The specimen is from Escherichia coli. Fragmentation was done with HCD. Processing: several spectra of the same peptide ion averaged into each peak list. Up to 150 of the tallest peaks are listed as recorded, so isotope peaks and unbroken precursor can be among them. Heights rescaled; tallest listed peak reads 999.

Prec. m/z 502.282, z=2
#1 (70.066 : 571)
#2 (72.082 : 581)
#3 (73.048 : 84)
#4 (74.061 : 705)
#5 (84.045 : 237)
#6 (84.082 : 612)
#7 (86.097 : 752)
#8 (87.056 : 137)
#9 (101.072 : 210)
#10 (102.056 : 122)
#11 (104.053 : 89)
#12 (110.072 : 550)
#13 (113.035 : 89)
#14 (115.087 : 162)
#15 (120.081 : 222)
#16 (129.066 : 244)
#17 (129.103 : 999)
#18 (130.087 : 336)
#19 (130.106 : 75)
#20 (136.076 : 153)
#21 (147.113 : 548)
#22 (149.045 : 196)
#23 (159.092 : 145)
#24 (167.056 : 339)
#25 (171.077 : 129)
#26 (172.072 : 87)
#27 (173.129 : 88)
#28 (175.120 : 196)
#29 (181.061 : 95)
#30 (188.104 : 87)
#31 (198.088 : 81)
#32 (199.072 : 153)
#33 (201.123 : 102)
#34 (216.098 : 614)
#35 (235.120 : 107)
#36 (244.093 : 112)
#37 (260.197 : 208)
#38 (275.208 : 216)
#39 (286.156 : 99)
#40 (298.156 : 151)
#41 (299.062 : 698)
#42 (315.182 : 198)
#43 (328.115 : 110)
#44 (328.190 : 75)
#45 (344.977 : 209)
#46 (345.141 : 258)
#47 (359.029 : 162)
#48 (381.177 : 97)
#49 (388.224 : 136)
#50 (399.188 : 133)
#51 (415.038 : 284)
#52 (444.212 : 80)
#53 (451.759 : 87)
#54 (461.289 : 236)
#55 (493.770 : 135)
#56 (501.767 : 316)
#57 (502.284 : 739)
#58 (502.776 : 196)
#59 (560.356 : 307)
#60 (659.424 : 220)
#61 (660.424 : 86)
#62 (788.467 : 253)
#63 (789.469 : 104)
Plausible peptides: {"TNEVVWKK": "99%"}
Modified residues: none; Monoisotopic mass: 1002.5498 Da; Matched intensity: 53%
Fragment ions: 129.10 [y1-H2O], 502.28 [parent++], 74.06 [a1], 216.10 [b2], 84.08 [K-NH3 immonium], 72.08 [V immonium], 147.11 [y1], 130.09 [y1-NH3], 560.36 [y4], 345.14 [b3], 788.47 [y6], 84.05 [E-H2O immonium], 461.29 [y3], 659.42 [y5], 275.21 [y2], 199.07 [b2-NH3], 159.09 [W immonium], 87.06 [N immonium], 493.77 [parent-NH3++], 102.06 [E immonium], 328.12 [b3-NH3], 789.47 [y6 isotope], 451.76 [y7++], 188.10 [a2], 660.42 [y5 isotope], 198.09 [b2-H2O], 444.21 [b4], 130.11 [y1-H2O isotope], 328.19 [EVV internal]